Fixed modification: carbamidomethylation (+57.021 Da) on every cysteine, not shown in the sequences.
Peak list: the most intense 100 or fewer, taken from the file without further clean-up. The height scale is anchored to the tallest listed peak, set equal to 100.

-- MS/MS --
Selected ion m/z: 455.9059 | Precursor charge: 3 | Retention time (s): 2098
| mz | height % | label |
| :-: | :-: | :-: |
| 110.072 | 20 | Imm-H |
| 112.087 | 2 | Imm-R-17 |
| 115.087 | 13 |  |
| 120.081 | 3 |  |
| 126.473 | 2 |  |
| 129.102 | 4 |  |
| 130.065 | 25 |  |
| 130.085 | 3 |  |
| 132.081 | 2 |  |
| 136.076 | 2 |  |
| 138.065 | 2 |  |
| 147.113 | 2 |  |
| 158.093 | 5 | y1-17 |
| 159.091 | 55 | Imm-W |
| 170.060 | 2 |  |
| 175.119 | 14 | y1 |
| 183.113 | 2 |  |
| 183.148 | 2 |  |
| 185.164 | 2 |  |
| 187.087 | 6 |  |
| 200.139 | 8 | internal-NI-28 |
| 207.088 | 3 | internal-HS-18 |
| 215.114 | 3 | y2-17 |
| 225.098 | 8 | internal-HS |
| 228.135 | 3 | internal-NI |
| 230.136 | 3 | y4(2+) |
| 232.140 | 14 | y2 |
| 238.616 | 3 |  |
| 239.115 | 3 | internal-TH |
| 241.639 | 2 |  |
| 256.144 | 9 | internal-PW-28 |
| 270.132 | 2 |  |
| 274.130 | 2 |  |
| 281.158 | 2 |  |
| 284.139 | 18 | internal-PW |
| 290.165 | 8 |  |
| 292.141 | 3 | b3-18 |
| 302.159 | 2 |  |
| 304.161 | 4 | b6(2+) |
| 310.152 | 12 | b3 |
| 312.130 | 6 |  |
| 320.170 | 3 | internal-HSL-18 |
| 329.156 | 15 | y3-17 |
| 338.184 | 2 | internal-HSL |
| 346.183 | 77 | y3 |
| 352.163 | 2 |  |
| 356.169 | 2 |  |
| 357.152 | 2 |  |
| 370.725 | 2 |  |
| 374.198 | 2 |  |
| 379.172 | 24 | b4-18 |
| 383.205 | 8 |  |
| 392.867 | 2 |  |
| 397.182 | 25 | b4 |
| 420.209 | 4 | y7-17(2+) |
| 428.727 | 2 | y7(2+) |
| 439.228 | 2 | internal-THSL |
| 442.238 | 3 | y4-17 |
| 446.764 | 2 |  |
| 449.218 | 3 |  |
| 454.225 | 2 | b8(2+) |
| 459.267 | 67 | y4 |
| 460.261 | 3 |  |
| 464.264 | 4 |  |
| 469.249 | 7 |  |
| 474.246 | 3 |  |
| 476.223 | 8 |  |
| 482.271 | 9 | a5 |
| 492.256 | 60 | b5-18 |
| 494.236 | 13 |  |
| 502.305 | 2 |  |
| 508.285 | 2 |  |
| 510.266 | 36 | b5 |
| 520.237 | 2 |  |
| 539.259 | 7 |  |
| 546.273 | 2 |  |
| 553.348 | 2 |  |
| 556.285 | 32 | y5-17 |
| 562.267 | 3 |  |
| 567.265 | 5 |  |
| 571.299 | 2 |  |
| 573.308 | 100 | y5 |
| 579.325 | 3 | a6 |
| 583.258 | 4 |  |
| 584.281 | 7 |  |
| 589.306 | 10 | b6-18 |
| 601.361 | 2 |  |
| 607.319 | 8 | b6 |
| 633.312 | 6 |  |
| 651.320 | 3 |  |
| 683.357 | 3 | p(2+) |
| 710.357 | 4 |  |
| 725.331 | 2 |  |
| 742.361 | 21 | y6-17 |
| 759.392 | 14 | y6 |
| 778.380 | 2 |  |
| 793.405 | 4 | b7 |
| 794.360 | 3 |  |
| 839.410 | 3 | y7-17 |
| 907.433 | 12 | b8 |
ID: ATHSLPWNINGR
Probability: 99%
Mods: none; Formula: C60H92N20O17; Calculated monoisotopic mass: 1364.6949 Da; Mass error: +0.7 ppm; Bonds covered: 9 of 11; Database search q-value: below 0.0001; From protein: Peptidase S8/S53 domain-containing protein (SMACR_00009, A0A8S8ZDY1); Measured neutral mass: 1364.696 Da; Order not fixed by the main ion series: A1-H3

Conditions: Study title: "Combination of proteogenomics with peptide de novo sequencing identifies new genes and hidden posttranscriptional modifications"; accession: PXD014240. Sample: Sordaria macrospora. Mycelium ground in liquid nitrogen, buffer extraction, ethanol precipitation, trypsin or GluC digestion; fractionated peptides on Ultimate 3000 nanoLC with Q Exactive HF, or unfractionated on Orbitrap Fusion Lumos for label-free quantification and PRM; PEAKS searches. Experimental condition: strain: R19027 (wild type); genotype: wild type; genome: PRJNA391581; material: mycelium; time: 7 days; medium: BMM liquid medium; method: trypsin digestion, pH 8. The digestion used trypsin.